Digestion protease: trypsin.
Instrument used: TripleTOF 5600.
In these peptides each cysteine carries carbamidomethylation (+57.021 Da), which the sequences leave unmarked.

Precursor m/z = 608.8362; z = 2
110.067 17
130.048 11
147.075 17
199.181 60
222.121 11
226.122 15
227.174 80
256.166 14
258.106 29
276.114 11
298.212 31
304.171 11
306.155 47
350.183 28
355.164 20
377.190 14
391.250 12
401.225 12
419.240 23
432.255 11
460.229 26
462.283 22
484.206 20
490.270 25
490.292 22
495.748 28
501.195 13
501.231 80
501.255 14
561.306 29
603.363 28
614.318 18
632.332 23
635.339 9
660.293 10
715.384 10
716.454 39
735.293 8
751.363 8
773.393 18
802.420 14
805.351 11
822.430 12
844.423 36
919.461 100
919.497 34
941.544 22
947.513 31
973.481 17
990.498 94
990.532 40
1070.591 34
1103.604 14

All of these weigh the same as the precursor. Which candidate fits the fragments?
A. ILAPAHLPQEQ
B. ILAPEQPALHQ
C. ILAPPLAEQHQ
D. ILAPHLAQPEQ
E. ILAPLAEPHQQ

Option: A; peptide: ILAPAHLPQEQ. Ion matches (b and y): 16 for A, 9 for B, 9 for C, 13 for D and 10 for E.

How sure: 99%
Ion assignments:
mz,ion
147.075,y1
276.114,y2
501.231,y4
614.318,y5
751.363,y6
919.461,y8
460.229,y8^2
990.498,y9
495.748,y9^2
1103.604,y10
227.174,b2
298.212,b3
603.363,b6
716.454,b7
941.544,b9
1070.591,b10
130.048,y1-17
258.106,y2-18
484.206,y4-17
973.481,y9-17
462.283,b9-18^2
199.181,a2
306.155,internal PAH
377.190,internal APAH
419.240,internal PAHL